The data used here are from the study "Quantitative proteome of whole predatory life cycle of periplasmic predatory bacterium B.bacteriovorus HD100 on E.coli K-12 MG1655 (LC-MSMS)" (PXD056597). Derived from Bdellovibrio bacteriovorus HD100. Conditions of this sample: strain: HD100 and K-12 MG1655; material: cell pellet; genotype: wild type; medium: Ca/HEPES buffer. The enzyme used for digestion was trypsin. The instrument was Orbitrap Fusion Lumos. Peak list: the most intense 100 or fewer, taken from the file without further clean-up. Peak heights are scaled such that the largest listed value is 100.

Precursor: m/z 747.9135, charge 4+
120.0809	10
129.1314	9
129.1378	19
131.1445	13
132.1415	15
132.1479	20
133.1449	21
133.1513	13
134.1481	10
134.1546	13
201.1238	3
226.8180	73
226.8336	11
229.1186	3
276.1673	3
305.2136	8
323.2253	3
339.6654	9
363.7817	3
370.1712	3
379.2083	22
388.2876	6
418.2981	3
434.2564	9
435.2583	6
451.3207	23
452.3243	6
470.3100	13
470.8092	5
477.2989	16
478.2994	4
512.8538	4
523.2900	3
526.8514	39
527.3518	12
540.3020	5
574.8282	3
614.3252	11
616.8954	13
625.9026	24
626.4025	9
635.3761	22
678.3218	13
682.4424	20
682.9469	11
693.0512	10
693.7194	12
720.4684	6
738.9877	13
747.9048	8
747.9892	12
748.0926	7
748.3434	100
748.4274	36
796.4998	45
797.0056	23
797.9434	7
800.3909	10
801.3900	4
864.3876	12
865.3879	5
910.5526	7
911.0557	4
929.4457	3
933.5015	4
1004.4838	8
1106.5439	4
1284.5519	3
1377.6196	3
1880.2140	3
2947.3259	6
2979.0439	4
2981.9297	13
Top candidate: [TMTpro]-TTK[TMTpro]LPTIIDIDTGFGEPM[Oxidation]SATR
Match confidence: 99%
Mods: a TMTpro tag on the N-terminus, a TMTpro tag on K3 and oxidation on M18
Elemental formula: C119[13C]14H220N28[15N]4O42S
Calculated monoisotopic mass: 2987.6135 Da
Precursor mass error: +3.8 ppm
Intensity explained: 52%
Bond coverage: 11 of 21
Taxon: Bdellovibrio bacteriovorus
Neutral mass: 2987.625 Da
Fragment annotation: 276.1673 = y2, 678.3218 = y6, 339.6654 = y6(2+), 864.3876 = y8, 1284.5519 = y12, 470.3100 = b3(2+), 526.8514 = b4(2+), 625.9026 = b6(2+), 682.4424 = b7(2+), 738.9877 = b8(2+), 796.4998 = b9(2+), 910.5526 = b11(2+), 614.3252 = y6-CH4SO, 800.3909 = y8-CH4SO, 1004.4838 = y10-CH4SO, 616.8954 = b6-H2O(2+), 747.9048 = parent(4+), 201.1238 = ID-CO internal, 229.1186 = ID internal, 540.3020 = PTIID internal, 120.0809 = immonium F, 305.2136 = cleaved tag, 129.1314 = reporter, 129.1378 = reporter, 131.1445 = reporter, 132.1415 = reporter, 132.1479 = reporter, 133.1449 = reporter, 133.1513 = reporter, 134.1481 = reporter, 134.1546 = reporter, 470.8092 = b3(2+) M+1, 527.3518 = b4(2+) M+1, 626.4025 = b6(2+) M+1, 682.9469 = b7(2+) M+1, 797.0056 = b9(2+) M+1, 801.3900 = y8-CH4SO M+1, 865.3879 = y8 M+1, 911.0557 = b11(2+) M+1